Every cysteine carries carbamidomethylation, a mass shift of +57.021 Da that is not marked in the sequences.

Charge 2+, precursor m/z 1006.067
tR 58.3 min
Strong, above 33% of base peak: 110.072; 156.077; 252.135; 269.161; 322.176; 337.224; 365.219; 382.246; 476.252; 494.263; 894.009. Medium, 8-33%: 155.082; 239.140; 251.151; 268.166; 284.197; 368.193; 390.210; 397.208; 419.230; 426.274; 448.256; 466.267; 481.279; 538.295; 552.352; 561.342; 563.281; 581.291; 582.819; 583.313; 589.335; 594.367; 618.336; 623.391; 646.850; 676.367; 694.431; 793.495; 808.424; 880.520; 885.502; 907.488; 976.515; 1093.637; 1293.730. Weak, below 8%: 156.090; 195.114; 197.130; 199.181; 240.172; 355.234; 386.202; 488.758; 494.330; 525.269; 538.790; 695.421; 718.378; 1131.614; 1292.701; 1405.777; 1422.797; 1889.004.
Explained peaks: 156.077: y1 +H | 269.161: y2 +L | 382.246: y3 +L | 552.352: y5 +GI | 623.391: y6 +A | 694.431: y7 +A | 793.495: y8 +V | 880.520: y9 +S | 1093.637: y11 +NV | 1422.797: y14 +ESL | 894.009: y18++ | 322.176: b3 +[Gln->pyro-Glu]-QLP | 419.230: b4 +P | 476.252: b5 +G | 589.335: b6 +L | 718.378: b7 +E | 1131.614: b11 | 251.151: y2-H2O | 1405.777: y14-NH3 | 885.502: y18-NH3++ | 197.130: a2 | 448.256: a5 | 561.342: a6 | 155.082: internal PG | 195.114: internal PP | 252.135: internal PPG | 268.166: internal PGL | 284.197: internal GIL | 355.234: internal AGIL | 365.219: internal LPPG | 397.208: internal PGLE | 494.263: internal PPGLE | 581.291: internal PPGLES | 110.072: imm H
Match: [Gln->pyro-Glu]-QLPPGLESLNVSVAAGILLH
Confidence: 0.99
Next best: none found
PTMs: cyclisation to pyroglutamate on the N-terminus
Formula: C92H151N23O27
Calculated monoisotopic mass: 2010.1150 Da
Explained intensity: 70%
Taxon: Homo sapiens
Measured neutral mass: 2010.119 Da

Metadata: The sample analysed here came from Homo sapiens. Fragmentation mode: HCD.